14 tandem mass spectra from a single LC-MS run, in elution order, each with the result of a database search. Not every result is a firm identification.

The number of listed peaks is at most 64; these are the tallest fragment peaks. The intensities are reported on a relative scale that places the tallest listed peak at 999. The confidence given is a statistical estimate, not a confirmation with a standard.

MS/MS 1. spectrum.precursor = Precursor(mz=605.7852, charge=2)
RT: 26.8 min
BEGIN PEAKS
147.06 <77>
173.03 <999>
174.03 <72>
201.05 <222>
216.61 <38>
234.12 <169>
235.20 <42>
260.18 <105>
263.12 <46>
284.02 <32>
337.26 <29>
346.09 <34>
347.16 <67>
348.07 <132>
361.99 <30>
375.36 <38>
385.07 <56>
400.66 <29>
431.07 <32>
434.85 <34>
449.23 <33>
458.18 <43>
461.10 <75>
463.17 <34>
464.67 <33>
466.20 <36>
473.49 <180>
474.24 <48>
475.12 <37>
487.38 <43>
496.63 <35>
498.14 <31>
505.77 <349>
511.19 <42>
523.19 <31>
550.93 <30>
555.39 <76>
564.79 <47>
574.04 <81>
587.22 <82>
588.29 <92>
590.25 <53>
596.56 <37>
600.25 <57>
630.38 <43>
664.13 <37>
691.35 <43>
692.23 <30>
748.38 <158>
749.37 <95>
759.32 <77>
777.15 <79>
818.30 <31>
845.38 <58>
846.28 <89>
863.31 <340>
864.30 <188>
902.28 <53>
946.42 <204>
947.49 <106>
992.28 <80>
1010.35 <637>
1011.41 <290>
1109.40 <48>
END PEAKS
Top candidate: TVM[Oxidation]N[Deamidated]GTENISK (99%)
Explained peaks:
m/z 147.06: y(1)
m/z 173.03: a(2)
m/z 201.05: b(2)
m/z 234.12: y(2)
m/z 346.09: y(6)²⁺
m/z 347.16: y(3)
m/z 348.07: b(3)
m/z 461.10: y(4)
m/z 463.17: b(4)
m/z 505.77: y(9)²⁺
m/z 555.39: y(10)²⁺
m/z 590.25: y(5)
m/z 691.35: y(6)
m/z 748.38: y(7)
m/z 749.37: y(7)+i
m/z 845.38: y(8)-H2O
m/z 846.28: b(8)-H2O or y(8)-NH3
m/z 863.31: y(8)
m/z 864.30: b(8)
m/z 992.28: y(9)-H2O
m/z 1010.35: y(9)
m/z 1011.41: y(9)+i
m/z 1109.40: y(10)

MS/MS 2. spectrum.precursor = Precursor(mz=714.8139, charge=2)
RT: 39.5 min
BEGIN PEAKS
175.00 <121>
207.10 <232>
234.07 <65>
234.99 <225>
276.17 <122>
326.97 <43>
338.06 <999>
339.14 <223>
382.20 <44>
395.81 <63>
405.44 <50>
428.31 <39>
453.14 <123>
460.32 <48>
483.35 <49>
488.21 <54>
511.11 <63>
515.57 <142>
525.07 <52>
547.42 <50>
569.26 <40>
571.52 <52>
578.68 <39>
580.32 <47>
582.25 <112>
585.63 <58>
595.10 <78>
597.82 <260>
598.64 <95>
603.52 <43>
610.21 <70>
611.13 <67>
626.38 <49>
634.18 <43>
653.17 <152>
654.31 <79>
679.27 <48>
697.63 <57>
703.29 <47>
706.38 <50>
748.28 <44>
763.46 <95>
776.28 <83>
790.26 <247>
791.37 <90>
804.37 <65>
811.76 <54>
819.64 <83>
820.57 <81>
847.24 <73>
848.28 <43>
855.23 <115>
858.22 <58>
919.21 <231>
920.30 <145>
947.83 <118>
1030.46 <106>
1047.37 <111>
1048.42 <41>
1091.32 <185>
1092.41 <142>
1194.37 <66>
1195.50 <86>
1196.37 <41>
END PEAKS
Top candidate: AYFQEHAEN[Deamidated]YR (99%)
Explained peaks:
m/z 175.00: y(1)
m/z 207.10: a(2)
m/z 234.99: b(2)
m/z 338.06: y(2)
m/z 382.20: b(3)
m/z 453.14: y(3)
m/z 582.25: y(4)
m/z 597.82: y(9)²⁺
m/z 653.17: y(5)
m/z 654.31: y(5)+i
m/z 679.27: y(10)²⁺
m/z 748.28: a(6)
m/z 776.28: b(6)
m/z 790.26: y(6)
m/z 791.37: y(6)+i
m/z 847.24: b(7)
m/z 848.28: b(7)+i
m/z 919.21: y(7)
m/z 920.30: y(7)+i
m/z 1047.37: y(8)
m/z 1048.42: y(8)+i
m/z 1091.32: b(9)
m/z 1092.41: b(9)+i
m/z 1194.37: y(9)

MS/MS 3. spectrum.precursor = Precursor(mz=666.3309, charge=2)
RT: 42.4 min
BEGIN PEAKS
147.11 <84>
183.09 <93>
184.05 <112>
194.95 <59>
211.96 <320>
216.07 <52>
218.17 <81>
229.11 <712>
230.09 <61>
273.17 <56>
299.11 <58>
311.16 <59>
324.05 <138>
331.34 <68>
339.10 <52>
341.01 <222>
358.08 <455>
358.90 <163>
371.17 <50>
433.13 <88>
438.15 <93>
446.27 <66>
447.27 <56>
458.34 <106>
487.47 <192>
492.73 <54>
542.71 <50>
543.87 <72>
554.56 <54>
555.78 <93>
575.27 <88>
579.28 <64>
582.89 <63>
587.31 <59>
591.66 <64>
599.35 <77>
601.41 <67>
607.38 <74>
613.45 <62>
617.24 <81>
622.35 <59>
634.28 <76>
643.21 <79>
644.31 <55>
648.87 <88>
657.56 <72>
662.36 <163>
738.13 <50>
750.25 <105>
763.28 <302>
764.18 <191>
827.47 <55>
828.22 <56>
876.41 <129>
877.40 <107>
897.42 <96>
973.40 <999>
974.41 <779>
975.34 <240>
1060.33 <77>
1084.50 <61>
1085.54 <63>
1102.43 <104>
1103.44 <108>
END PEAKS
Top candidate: NNEPITSEDIAK with an M+1 precursor (99%)
Explained peaks:
m/z 147.11: y(1)
m/z 211.96: b(2)-NH3
m/z 218.17: y(2)
m/z 229.11: b(2)
m/z 331.34: y(3)
m/z 341.01: b(3)-NH3
m/z 358.08: b(3)
m/z 438.15: b(4)-NH3
m/z 446.27: y(4)
m/z 487.47: y(9)²⁺
m/z 575.27: y(5)
m/z 662.36: y(6)
m/z 763.28: y(7)
m/z 764.18: y(7)+i
m/z 876.41: y(8)
m/z 973.40: y(9)
m/z 974.41: y(9)+i
m/z 1084.50: y(10)-H2O
m/z 1102.43: y(10)

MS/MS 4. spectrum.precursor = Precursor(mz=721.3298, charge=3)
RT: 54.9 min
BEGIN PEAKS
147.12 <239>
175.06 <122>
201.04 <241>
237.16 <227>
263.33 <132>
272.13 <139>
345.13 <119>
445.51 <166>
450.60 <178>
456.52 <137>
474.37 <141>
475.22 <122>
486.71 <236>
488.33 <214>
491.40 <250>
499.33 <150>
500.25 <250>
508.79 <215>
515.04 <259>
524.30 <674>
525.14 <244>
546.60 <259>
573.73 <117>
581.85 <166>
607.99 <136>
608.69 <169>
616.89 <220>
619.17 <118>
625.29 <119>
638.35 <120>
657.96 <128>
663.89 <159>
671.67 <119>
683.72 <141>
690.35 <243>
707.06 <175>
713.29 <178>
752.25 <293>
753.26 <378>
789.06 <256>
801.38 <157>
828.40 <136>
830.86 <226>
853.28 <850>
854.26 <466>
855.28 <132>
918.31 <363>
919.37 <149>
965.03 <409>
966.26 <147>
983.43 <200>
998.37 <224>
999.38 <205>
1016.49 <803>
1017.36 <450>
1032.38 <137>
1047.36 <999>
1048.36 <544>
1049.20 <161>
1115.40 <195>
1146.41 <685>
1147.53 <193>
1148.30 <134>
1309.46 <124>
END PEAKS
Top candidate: ALRM[Oxidation]EN[Deamidated]GEEVYTNFENTK (90%)
Explained peaks:
m/z 147.12: y(1)
m/z 345.13: y(3)-NH3
m/z 488.33: b(4)
m/z 508.79: y(8)²⁺
m/z 524.30: b(9)²⁺
m/z 573.73: b(10)²⁺
m/z 638.35: y(5)
m/z 752.25: y(6)
m/z 853.28: y(7)
m/z 854.26: y(7)+i
m/z 918.31: b(8)
m/z 919.37: b(8)+i
m/z 998.37: y(8)-H2O
m/z 1016.49: y(8)
m/z 1017.36: y(8)+i
m/z 1047.36: b(9)
m/z 1048.36: b(9)+i
m/z 1115.40: y(9)
m/z 1146.41: b(10)
m/z 1147.53: b(10)+i
m/z 1309.46: b(11)

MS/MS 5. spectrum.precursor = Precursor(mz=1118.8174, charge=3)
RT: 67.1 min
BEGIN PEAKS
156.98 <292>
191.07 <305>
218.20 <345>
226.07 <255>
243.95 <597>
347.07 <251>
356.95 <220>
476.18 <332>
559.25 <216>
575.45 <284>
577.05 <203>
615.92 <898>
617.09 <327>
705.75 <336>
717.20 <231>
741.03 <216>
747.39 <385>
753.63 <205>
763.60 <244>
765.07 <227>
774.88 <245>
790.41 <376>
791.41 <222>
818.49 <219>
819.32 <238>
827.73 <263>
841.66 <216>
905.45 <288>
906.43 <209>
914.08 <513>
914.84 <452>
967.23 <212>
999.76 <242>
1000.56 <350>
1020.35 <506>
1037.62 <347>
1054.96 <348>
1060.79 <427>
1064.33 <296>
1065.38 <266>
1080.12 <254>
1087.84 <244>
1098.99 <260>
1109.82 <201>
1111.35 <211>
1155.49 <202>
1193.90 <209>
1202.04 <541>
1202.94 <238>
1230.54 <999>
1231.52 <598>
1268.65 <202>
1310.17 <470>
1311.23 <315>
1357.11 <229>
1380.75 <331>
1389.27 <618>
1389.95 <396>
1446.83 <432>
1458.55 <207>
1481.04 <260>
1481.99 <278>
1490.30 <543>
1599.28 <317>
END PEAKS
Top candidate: GVSMSDGTTDFQETAGDYNM[Oxidation]PIDDSKVEEAK with an M+1 precursor (99%)
Explained peaks:
m/z 156.98: b(2)
m/z 218.20: y(2)
m/z 226.07: b(3)-H2O
m/z 243.95: b(3)
m/z 347.07: y(3)
m/z 356.95: b(4)-H2O
m/z 476.18: y(4)
m/z 559.25: b(6)-H2O
m/z 575.45: y(5)
m/z 577.05: b(6)
m/z 615.92: y(11)²⁺
m/z 717.20: b(8)-H2O
m/z 790.41: y(7)
m/z 791.41: y(7)+i
m/z 827.73: y(14)²⁺
m/z 905.45: y(8)
m/z 906.43: y(8)+i
m/z 914.08: y(16)²⁺
m/z 999.76: y(18)²⁺
m/z 1020.35: y(9)
m/z 1037.62: y(28)³⁺
m/z 1064.33: y(19)²⁺
m/z 1111.35: b(21)²⁺
m/z 1202.04: y(21)²⁺
m/z 1230.54: y(11)
m/z 1231.52: y(11)+i
m/z 1310.17: y(23)²⁺
m/z 1389.27: y(25)²⁺
m/z 1389.95: b(26)²⁺
m/z 1446.83: y(26)²⁺
m/z 1481.04: y(27)-H2O²⁺
m/z 1490.30: y(27)²⁺
m/z 1599.28: y(29)²⁺

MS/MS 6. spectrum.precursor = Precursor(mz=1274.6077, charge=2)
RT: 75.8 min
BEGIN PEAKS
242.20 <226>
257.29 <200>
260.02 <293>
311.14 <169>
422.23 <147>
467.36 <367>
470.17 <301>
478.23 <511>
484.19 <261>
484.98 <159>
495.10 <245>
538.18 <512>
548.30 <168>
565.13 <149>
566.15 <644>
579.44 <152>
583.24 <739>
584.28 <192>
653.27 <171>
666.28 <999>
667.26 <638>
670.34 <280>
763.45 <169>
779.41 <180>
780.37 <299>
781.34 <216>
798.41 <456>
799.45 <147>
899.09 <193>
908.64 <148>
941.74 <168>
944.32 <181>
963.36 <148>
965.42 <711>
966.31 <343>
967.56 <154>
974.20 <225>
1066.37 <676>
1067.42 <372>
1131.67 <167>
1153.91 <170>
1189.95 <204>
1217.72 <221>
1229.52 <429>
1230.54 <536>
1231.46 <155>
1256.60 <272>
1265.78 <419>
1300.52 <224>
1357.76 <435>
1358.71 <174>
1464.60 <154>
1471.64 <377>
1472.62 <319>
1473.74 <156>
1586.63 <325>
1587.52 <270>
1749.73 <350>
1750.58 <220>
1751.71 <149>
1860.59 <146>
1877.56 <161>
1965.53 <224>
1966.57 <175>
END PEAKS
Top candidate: LGAQNVSQYDNGAYTGEISTSMLK with an M+1 precursor (99%)
Explained peaks:
m/z 242.20: b(3) or y(2)-H2O
m/z 260.02: y(2)
m/z 478.23: y(4)
m/z 484.19: b(5)
m/z 565.13: b(6)-H2O
m/z 566.15: b(6)-NH3
m/z 579.44: y(5)
m/z 583.24: b(6)
m/z 584.28: b(6)+i
m/z 653.27: b(7)-NH3
m/z 666.28: y(6)
m/z 670.34: b(7)
m/z 779.41: y(7)
m/z 780.37: b(8)-H2O
m/z 798.41: b(8)
m/z 799.45: b(8)+i
m/z 944.32: b(9)-NH3
m/z 965.42: y(9)
m/z 966.31: y(9)+i
m/z 1066.37: y(10)
m/z 1067.42: y(10)+i
m/z 1217.72: y(23)²⁺
m/z 1229.52: y(11)
m/z 1300.52: y(12) or b(13)-H2O
m/z 1357.76: y(13)
m/z 1358.71: y(13)+i
m/z 1464.60: b(14)-NH3
m/z 1471.64: y(14)
m/z 1472.62: y(14)+i
m/z 1586.63: y(15)
m/z 1587.52: y(15)+i
m/z 1749.73: y(16)
m/z 1750.58: y(16)+i

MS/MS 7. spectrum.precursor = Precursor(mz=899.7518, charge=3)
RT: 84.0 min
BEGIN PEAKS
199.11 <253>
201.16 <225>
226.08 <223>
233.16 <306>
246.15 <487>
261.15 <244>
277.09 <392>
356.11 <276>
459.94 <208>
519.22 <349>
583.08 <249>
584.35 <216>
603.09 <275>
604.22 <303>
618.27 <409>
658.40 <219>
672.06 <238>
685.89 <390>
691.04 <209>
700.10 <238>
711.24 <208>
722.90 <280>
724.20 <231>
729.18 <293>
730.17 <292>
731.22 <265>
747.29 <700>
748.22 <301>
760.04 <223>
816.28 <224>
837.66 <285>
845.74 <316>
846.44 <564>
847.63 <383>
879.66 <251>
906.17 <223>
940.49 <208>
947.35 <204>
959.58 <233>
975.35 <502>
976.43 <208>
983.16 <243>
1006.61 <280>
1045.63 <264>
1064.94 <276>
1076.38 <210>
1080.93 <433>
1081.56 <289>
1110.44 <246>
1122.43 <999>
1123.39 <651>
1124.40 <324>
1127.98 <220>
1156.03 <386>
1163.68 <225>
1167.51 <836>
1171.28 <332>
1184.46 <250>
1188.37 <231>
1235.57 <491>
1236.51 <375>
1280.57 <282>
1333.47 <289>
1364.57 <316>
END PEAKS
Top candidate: ADLSPVDSTDSNMQLFEVENGSNVK with an M+1 precursor (90%)
Explained peaks:
m/z 246.15: y(2)
m/z 618.27: y(6)
m/z 658.40: b(13)-H2O²⁺
m/z 747.29: y(7)
m/z 748.22: y(7)+i
m/z 846.44: y(8)
m/z 847.63: y(8)+i
m/z 906.17: y(16)²⁺
m/z 947.35: y(17)-H2O²⁺
m/z 975.35: y(9) or b(18)²⁺
m/z 1122.43: y(10)
m/z 1123.39: y(10)+i
m/z 1184.46: b(12)-H2O
m/z 1235.57: y(11)
m/z 1236.51: y(11)+i
m/z 1333.47: b(13)

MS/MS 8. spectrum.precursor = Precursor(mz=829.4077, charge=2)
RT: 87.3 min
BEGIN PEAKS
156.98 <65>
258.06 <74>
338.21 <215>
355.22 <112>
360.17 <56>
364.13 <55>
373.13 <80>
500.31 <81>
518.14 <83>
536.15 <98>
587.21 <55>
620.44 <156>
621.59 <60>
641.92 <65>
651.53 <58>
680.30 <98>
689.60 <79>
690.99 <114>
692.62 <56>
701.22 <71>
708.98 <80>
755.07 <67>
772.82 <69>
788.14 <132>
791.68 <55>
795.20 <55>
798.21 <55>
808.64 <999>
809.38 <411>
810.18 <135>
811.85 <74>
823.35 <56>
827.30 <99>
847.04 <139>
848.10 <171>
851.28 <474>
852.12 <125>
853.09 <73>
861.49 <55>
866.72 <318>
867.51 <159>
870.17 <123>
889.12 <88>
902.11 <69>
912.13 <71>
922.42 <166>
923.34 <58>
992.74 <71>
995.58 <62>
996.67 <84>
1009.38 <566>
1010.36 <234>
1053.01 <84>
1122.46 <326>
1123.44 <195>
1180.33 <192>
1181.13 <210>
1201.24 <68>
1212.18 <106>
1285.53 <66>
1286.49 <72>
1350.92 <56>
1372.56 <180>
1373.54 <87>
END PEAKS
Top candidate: N[Deamidated]GISYISIENIDYR (98%)
Explained peaks:
m/z 156.98: y(1)-H2O
m/z 258.06: a(3)
m/z 338.21: y(2)
m/z 355.22: b(4)-H2O
m/z 373.13: b(4)
m/z 518.14: b(5)-H2O
m/z 536.15: b(5)
m/z 680.30: y(5)
m/z 809.38: y(6)
m/z 810.18: y(6)+i
m/z 922.42: y(7)
m/z 923.34: y(7)+i
m/z 1009.38: y(8)
m/z 1010.36: y(8)+i
m/z 1122.46: y(9)
m/z 1123.44: y(9)+i
m/z 1285.53: y(10)
m/z 1372.56: y(11)
m/z 1373.54: y(11)+i

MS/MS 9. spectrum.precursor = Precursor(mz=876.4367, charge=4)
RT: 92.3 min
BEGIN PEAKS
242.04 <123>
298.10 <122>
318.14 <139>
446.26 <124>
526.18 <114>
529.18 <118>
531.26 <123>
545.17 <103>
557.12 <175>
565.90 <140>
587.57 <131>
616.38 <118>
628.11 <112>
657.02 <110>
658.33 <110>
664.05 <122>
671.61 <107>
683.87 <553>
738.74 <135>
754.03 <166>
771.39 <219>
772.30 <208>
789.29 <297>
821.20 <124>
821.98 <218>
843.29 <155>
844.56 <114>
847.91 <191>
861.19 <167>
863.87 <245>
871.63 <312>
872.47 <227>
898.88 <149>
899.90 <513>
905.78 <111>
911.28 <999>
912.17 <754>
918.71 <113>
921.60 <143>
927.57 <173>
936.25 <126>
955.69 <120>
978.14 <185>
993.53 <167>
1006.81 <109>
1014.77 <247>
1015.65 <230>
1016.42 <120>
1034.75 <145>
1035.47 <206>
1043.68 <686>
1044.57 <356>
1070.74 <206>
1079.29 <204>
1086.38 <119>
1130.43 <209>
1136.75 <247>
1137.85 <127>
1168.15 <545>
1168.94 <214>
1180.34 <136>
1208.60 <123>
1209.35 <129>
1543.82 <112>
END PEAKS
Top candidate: IGAFGLTEPEAGSDAGGTQTVAELVGDHYILNGNK with an M+1 precursor (99%)
Explained peaks:
m/z 242.04: b(3)
m/z 318.14: y(3)
m/z 446.26: b(5)
m/z 531.26: a(6)
m/z 545.17: y(5)
m/z 565.90: y(10)²⁺
m/z 658.33: y(6)
m/z 771.39: b(8)-H2O
m/z 789.29: b(8)
m/z 821.20: y(7) or y(15)²⁺
m/z 936.25: y(17)²⁺
m/z 1043.68: y(20)²⁺
m/z 1079.29: y(21)²⁺
m/z 1086.38: b(11)
m/z 1130.43: y(10)
m/z 1136.75: y(22)²⁺
m/z 1180.34: y(23)²⁺
m/z 1208.60: y(24)²⁺

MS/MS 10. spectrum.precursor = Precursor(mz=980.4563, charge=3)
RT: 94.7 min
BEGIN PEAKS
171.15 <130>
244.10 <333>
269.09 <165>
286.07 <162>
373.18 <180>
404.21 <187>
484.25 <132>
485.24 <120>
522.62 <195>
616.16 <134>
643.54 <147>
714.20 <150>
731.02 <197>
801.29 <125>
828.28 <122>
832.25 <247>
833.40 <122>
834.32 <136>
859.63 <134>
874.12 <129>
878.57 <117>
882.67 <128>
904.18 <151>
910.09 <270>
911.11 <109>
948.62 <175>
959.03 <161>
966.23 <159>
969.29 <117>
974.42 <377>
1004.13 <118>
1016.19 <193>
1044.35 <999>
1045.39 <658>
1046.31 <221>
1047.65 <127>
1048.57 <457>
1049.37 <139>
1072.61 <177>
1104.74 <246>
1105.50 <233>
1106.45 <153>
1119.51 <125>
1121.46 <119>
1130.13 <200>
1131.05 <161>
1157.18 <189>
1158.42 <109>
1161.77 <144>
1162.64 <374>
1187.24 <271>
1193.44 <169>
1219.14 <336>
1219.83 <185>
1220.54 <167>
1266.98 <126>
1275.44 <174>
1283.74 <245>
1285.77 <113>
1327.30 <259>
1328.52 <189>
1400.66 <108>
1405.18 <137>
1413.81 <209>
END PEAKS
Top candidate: LGDSENDIM[Oxidation]EGTIFDKLPDEWIC[Carbamidomethyl]PK with an M+1 precursor (99%)
Explained peaks:
m/z 171.15: b(2)
m/z 244.10: y(2)
m/z 286.07: b(3)
m/z 373.18: b(4)
m/z 404.21: y(3)
m/z 522.62: y(8)²⁺
m/z 616.16: b(6)
m/z 714.20: b(7)-NH3
m/z 832.25: y(6)
m/z 833.40: y(6)+i
m/z 910.09: y(15)²⁺
m/z 1044.35: y(8)
m/z 1045.39: y(8)+i
m/z 1104.74: y(18)²⁺
m/z 1219.14: y(20)²⁺
m/z 1283.74: y(21)²⁺
m/z 1285.77: y(10)
m/z 1327.30: y(22)²⁺
m/z 1400.66: y(11)

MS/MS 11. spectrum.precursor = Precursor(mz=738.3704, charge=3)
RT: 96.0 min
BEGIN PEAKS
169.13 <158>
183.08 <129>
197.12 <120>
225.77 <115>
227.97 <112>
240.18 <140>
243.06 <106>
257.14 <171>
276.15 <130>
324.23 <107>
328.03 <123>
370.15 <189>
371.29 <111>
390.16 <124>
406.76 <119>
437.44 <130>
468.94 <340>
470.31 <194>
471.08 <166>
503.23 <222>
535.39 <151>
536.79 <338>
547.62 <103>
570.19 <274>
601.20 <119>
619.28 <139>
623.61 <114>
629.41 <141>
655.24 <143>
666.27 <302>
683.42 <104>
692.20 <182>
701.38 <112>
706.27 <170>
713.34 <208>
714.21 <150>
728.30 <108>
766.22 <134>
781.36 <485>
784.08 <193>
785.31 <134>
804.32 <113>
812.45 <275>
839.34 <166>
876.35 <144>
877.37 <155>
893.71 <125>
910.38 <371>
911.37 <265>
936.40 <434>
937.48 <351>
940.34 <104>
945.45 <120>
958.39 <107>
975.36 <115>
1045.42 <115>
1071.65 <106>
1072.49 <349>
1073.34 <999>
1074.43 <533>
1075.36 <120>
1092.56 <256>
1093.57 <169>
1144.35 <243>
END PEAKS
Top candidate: NKLDELVQQAYEDYLNTR with an M+1 precursor (99%)
Explained peaks:
m/z 243.06: b(2)
m/z 276.15: y(2)
m/z 390.16: y(3)
m/z 406.76: b(7)²⁺
m/z 503.23: y(4)
m/z 570.19: b(10)²⁺
m/z 666.27: y(5)
m/z 713.34: b(6)
m/z 781.36: y(6)
m/z 812.45: b(7)
m/z 910.38: y(7)
m/z 911.37: y(7)+i
m/z 1073.34: y(8)
m/z 1074.43: y(8)+i

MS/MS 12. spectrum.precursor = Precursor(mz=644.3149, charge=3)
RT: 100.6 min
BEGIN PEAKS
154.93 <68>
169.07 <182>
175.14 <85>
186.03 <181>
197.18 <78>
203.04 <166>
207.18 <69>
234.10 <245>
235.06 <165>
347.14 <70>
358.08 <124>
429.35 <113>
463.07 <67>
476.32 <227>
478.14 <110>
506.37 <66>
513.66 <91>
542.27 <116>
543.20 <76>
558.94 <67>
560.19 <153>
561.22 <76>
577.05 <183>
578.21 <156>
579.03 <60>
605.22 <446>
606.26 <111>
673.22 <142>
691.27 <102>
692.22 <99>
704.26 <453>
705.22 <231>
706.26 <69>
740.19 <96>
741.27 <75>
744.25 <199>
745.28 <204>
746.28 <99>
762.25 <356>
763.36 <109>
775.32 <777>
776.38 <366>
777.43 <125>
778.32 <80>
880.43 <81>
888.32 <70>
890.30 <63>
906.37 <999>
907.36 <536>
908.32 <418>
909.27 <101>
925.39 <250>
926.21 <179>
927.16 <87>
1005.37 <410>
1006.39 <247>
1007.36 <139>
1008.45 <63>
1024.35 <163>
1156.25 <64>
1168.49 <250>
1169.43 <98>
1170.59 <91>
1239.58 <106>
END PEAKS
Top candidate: GQGGDYLAYVMAVEELSK with an M+1 precursor (99%)
Explained peaks:
m/z 169.07: b(2)-NH3
m/z 186.03: b(2)
m/z 234.10: y(2)
m/z 347.14: y(3)
m/z 463.07: b(9)²⁺
m/z 476.32: y(4)
m/z 560.19: b(6)-H2O
m/z 561.22: b(6)-H2O+i
m/z 605.22: y(5)
m/z 606.26: y(5)+i
m/z 673.22: b(7)-H2O
m/z 691.27: b(7)
m/z 704.26: y(6)
m/z 705.22: y(6)+i
m/z 744.25: b(8)-H2O
m/z 745.28: b(8)-NH3
m/z 746.28: b(8)-NH3+i
m/z 762.25: b(8)
m/z 763.36: b(8)+i
m/z 775.32: y(7)
m/z 776.38: y(7)+i
m/z 888.32: y(8)-H2O
m/z 906.37: y(8)
m/z 907.36: y(8)+i
m/z 925.39: b(9)
m/z 926.21: b(9)+i
m/z 1005.37: y(9)
m/z 1024.35: b(10)
m/z 1168.49: y(10)
m/z 1169.43: y(10)+i
m/z 1239.58: y(11)

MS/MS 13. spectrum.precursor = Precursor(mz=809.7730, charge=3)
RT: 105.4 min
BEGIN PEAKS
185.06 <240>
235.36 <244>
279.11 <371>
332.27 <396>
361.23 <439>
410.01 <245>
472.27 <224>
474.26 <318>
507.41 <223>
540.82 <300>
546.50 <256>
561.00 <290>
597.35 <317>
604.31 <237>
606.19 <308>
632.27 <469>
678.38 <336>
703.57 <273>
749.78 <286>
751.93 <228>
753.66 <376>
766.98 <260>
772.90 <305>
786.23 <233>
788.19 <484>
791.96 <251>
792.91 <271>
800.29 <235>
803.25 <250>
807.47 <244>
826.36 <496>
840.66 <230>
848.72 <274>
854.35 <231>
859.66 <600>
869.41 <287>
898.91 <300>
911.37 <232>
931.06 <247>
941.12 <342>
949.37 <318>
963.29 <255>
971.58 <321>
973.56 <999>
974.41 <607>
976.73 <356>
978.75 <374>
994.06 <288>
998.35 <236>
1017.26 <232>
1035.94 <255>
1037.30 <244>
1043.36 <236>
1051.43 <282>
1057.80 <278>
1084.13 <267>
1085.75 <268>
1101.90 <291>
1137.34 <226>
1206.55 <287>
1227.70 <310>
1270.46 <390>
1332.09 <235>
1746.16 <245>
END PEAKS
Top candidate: IAFVGTM[Oxidation]NVYDILNANTLVLTK with an M+1 precursor (90%)
Explained peaks:
m/z 185.06: b(2)
m/z 332.27: b(3)
m/z 361.23: y(3)
m/z 859.66: y(8)
m/z 949.37: b(9)
m/z 973.56: y(9)
m/z 974.41: y(9)+i
m/z 998.35: y(18)²⁺
m/z 1227.70: b(11)

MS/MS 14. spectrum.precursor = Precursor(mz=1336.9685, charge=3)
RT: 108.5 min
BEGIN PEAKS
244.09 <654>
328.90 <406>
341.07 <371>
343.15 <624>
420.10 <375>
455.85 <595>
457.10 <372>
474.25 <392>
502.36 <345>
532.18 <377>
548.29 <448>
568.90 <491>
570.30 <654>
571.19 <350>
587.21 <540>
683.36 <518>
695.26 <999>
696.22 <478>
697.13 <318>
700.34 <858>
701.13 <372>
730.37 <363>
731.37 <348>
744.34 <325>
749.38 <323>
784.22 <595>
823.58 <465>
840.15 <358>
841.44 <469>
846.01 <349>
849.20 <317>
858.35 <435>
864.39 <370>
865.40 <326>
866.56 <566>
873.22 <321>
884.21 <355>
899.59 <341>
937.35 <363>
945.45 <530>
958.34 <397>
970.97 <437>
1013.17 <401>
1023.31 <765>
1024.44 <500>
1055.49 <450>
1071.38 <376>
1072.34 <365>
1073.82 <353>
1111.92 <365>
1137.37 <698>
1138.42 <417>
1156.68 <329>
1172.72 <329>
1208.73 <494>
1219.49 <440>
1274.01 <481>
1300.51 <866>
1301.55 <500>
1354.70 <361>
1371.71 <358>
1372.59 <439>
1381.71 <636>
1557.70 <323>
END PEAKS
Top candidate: ENVMLISQDEADFAIIQNDVLDYAYNGTGLFQESGK with an M+1 precursor (45%) or ENVMLISQDEADFAIIQNDVLDYAYN[Deamidated]GTGLFQESGK (40%)
Deamidation and a 13C precursor both add about 1 Da.
Explained peaks (first sequence):
m/z 244.09: b(2)
m/z 343.15: b(3)
m/z 420.10: y(4)
m/z 548.29: y(5)
m/z 587.21: b(5)
m/z 695.26: y(6)
m/z 696.22: y(6)+i
m/z 700.34: b(6)
m/z 865.40: y(8)
m/z 1023.31: y(10)
m/z 1024.44: y(10)+i
m/z 1073.82: b(19)²⁺
m/z 1137.37: y(11)
m/z 1138.42: y(11)+i
m/z 1300.51: y(12)
m/z 1301.55: y(12)+i
m/z 1354.70: b(24)²⁺
m/z 1371.71: y(13)

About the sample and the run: This one is from Filifactor alocis. The study compares the whole proteomes of a Filifactor alocis reference strain and nine clinical oral isolates by label-free quantification, in triplicate cultures per strain. Strains carrying the RTX toxin gene ftxA are compared with strains lacking it. Plate-grown cells (FAA, anaerobic, 3 days) suspended in PBS, digested with PreOmics iST kit; nano-LC C18 (EASY-Spray) 110 min gradient, Orbitrap Fusion DDA, HCD ion trap MS/MS; pooled reference sample for Progenesis label-free quantification. Sample conditions: material: cells; medium: fastidious anaerobe agar; time: 3 days; extract: tryptic digest (PreOmics iST). Digestion enzyme: trypsin. For these measurements the instrument was Orbitrap Fusion and fragmentation was done by HCD. Fragment m/z values are accurate only to about 0.5.